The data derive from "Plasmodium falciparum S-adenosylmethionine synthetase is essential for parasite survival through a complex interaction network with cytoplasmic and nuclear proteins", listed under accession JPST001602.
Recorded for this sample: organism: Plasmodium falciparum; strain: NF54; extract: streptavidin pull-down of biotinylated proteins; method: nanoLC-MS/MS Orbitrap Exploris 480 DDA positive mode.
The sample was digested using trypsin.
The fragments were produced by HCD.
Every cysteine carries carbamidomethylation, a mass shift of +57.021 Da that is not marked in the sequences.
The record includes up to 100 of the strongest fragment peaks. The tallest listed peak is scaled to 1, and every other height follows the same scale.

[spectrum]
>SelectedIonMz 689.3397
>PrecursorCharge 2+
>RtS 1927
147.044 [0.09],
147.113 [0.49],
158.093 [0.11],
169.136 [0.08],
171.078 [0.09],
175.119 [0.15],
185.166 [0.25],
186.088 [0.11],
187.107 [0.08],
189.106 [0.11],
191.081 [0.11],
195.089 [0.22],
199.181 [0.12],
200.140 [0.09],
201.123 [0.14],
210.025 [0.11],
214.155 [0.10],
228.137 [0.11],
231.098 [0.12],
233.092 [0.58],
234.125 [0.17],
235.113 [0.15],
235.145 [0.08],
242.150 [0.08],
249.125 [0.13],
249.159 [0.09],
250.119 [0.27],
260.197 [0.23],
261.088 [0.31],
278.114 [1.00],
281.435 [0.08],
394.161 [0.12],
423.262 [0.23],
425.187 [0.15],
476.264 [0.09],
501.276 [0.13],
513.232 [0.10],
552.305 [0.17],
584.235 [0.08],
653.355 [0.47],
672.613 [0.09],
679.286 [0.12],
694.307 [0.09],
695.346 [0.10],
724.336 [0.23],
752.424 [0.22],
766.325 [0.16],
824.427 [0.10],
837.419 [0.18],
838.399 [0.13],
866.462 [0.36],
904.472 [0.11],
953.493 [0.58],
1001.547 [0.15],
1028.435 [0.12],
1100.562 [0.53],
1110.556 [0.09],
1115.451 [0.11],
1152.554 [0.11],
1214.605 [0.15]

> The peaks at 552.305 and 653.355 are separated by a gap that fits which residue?
The separation is 101.050, consistent with threonine (T) at residue mass 101.048.

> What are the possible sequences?
YNFSNVTEYIK
Confidence: 0.99

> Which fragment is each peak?
y_1 = 147.113; int VT = 201.123; int TE = 231.098; a_2 = 250.119; y_2 = 260.197; b_2-17 = 261.088; b_2 = 278.114; int TEY = 394.161; y_3 = 423.262; b_3 = 425.187; y_4 = 552.305; y_5 = 653.355; y_6 = 752.424; y_7 = 866.462; y_8 = 953.493; y_9 = 1100.562; y_10 = 1214.605

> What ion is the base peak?
The ion b_2 gives the peak at m/z 278.114; it corresponds to the first 2 residues (YN), charge 1+.

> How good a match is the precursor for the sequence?
Computed m/z 689.3379, giving +2.6 ppm error.

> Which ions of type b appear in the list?
b2 and b3.

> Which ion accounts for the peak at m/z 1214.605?
The signal at m/z 1214.605 is annotated y_10: the last 10 residues (NFSNVTEYIK), charge 1+.